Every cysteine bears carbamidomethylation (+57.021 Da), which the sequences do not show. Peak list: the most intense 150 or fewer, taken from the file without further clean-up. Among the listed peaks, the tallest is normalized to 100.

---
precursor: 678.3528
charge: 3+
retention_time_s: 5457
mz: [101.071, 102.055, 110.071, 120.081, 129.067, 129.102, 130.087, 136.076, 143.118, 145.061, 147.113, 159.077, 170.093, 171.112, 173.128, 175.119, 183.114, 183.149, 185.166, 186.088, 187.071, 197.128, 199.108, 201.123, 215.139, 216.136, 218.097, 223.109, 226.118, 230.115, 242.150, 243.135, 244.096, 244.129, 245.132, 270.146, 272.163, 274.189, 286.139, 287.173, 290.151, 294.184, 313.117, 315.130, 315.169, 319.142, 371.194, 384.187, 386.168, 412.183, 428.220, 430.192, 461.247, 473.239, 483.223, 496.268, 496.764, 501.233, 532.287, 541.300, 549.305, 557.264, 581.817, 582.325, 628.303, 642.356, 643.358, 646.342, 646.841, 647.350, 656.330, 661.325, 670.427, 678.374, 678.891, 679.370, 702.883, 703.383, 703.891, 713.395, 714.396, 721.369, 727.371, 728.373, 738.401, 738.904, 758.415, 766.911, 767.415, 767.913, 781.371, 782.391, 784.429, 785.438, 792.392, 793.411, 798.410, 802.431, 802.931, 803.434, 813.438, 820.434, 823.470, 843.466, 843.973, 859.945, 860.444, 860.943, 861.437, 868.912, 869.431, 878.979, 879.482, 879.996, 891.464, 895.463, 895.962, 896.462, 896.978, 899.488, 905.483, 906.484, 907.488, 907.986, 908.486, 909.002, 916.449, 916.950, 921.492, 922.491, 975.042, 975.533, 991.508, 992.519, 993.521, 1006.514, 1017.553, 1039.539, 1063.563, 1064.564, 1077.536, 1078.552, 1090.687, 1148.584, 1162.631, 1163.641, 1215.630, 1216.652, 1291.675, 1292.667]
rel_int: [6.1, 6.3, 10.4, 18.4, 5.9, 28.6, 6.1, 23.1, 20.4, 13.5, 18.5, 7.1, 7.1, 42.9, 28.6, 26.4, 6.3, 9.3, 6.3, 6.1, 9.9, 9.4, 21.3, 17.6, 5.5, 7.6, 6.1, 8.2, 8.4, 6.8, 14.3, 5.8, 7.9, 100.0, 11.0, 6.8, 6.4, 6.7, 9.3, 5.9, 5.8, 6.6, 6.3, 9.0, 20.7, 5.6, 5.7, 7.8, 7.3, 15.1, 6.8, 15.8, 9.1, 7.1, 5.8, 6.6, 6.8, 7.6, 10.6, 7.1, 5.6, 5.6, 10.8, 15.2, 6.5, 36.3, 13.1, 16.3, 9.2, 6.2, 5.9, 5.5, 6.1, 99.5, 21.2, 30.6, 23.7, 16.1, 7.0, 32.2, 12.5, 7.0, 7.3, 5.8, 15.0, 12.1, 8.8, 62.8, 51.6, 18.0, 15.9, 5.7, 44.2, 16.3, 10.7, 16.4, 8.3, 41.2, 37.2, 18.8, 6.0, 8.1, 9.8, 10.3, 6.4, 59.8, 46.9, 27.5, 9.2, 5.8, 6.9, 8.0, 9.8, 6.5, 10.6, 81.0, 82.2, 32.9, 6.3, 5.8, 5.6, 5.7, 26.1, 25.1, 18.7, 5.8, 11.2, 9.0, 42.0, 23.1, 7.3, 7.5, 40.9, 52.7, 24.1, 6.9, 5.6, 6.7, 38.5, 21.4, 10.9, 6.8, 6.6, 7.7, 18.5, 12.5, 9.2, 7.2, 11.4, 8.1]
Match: SGVADAGALEVAAHAAPLAADR
Confidence in the match: uncertain, 50%
Could also be: SGVADAGALEVAAHAAPIAADR [uncertain, 50%]
I/L variants: identical fragment masses.
Peak labels (top candidate): 175.119: y1 +R, 642.356: y6, 713.395: y7 +A, 784.429: y8 +A, 921.492: y9 +H, 461.247: y9(2+), 992.519: y10 +A, 496.764: y10(2+), 1063.563: y11 +A, 532.287: y11(2+), 1162.631: y12 +V, 581.817: y12(2+), 1291.675: y13 +E, 646.342: y13(2+), 702.883: y14(2+) +L, 738.401: y15(2+) +A, 766.911: y16(2+) +G, 802.431: y17(2+) +A, 859.945: y18(2+) +D, 895.463: y19(2+) +A, 145.061: b2 +SG, 244.129: b3 +V, 315.169: b4 +A, 430.192: b5 +D, 501.233: b6 +A, 226.118: b3-18, 412.183: b5-18, 483.223: b6-18, 216.136: a3, 287.173: a4, 101.071: internal AG-28, 129.067: internal AG, 143.118: internal VA-28, 159.077: internal AD-28, 171.112: internal VA, 187.071: internal AD, 215.139: internal LE-28, 242.150: internal GAL, 243.135: internal LE, 286.139: internal VAD, 315.130: internal ADAG, 371.194: internal GALE, 102.055: imm E, 110.071: imm H, 245.132: b3 iso1, 643.358: y6 iso1, 646.841: y13(2+) iso1, 703.383: y14(2+) iso1, 714.396: y7 iso1, 738.904: y15(2+) iso1, 767.415: y16(2+) iso1, 767.913: y16(2+) iso2, 785.438: y8 iso1, 802.931: y17(2+) iso1, 803.434: y17(2+) iso2, 860.444: y18(2+) iso1, 860.943: y18(2+) iso2, 861.437: y18(2+) iso3, 895.962: y19(2+) iso1, 896.462: y19(2+) iso2, 922.491: y9 iso1, 993.521: y10 iso1, 1064.564: y11 iso1, 1163.641: y12 iso1, 1292.667: y13 iso1

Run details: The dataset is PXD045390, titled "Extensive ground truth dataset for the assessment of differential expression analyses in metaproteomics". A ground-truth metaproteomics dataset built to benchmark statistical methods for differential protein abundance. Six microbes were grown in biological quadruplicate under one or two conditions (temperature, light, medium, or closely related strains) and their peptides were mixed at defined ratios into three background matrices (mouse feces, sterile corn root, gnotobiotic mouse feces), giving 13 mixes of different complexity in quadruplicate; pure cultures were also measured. The protein sample was treated with trypsin for digestion. Run on Orbitrap Exploris 480, fragmented with HCD.